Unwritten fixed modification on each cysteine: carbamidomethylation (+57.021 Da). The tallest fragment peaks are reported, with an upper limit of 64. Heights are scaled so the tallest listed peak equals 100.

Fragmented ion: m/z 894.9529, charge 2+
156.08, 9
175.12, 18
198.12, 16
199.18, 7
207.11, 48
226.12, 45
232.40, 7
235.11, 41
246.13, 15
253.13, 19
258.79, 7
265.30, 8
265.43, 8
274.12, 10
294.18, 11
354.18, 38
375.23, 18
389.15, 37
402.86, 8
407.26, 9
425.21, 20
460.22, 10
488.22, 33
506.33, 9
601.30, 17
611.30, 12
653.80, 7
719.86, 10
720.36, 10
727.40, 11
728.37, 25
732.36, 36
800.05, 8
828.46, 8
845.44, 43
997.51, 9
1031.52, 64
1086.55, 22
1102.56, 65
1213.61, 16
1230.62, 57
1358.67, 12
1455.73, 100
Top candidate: AYVPQQAWIQNDSLR
Certainty: 99%
Elemental formula: C80H121N23O24 | Matched intensity: 71% | Backbone bonds with an ion: 10 of 14 | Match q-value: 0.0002 | Taxon: Homo sapiens | Observed mass: 1787.891 Da | Order not shown by the fragments: A1-Y2, Q10-D12, S13-L14
Fragment matches:
175.12: y1 +R
375.23: y3 +SL
732.36: y6 +QND
845.44: y7 +I
1031.52: y8 +W
1102.56: y9 +A
1230.62: y10 +Q
1358.67: y11 +Q
1455.73: y12 +P
728.37: y12^2+
235.11: b2 +AY
1213.61: y10-NH3
719.86: y12-NH3^2+
207.11: a2
198.12: int PQ-CO
226.12: int PQ
354.18: int PQQ
425.21: int PQQA
611.30: int PQQAW
720.36: y12-NH3^2+ 13C

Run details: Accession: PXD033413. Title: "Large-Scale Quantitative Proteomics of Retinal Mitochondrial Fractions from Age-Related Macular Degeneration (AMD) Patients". The sample comes from Homo sapiens. Sample conditions: material: retinal pigment epithelium, organelle-enriched fraction; clinical group: early AMD (Minnesota Grading System stage 2). The proteins had been digested by trypsin. Spectra were acquired on Orbitrap Fusion Lumos.